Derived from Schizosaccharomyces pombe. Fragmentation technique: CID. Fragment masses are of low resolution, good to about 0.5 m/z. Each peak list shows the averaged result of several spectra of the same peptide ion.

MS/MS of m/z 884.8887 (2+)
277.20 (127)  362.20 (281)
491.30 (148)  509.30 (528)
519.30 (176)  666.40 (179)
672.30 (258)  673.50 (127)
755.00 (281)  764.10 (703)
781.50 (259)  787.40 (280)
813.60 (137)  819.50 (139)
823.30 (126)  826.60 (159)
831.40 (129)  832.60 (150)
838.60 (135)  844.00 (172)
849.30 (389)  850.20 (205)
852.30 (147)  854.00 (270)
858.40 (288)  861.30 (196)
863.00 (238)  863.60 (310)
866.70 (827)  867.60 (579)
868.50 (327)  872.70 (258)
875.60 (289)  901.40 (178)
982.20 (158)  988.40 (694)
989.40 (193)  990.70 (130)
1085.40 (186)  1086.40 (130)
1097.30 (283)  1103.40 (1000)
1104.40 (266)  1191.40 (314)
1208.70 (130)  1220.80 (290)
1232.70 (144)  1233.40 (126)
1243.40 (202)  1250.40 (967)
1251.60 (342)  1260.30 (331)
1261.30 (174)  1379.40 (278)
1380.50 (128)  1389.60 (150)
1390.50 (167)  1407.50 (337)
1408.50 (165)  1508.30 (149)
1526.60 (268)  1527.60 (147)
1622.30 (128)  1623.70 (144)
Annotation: 362.20: y3 or a3; 491.30: a4 or y4-H2O; 509.30: y4; 519.30: b4; 666.40: b5; 672.30: y5; 764.10: y12^2; 781.50: b6; 787.40: y6; 901.40: y7; 982.20: b8; 988.40: y8; 989.40: y8 13C; 1085.40: y9-H2O; 1086.40: y9-H2O 13C; 1097.30: b9; 1103.40: y9; 1104.40: y9 13C; 1233.40: y10-NH3; 1243.40: b10-NH3; 1250.40: y10; 1251.60: y10 13C; 1260.30: b10; 1261.30: b10 13C; 1379.40: y11; 1380.50: y11 13C; 1389.60: b11-H2O; 1390.50: b11-NH3; 1407.50: b11; 1408.50: b11 13C; 1526.60: y12; 1527.60: y12 13C
Rank 1: LEFEFDSNDYFTNK
Probability: 99%
Lower-ranked matches: none close
Formula: C81H109N17O28; Calculated monoisotopic mass: 1767.7628 Da; Cleavages seen: 10 of 13; Protein match: Putative nucleosome assembly protein C2D10.11C (SPBC2D10.11c, P78920)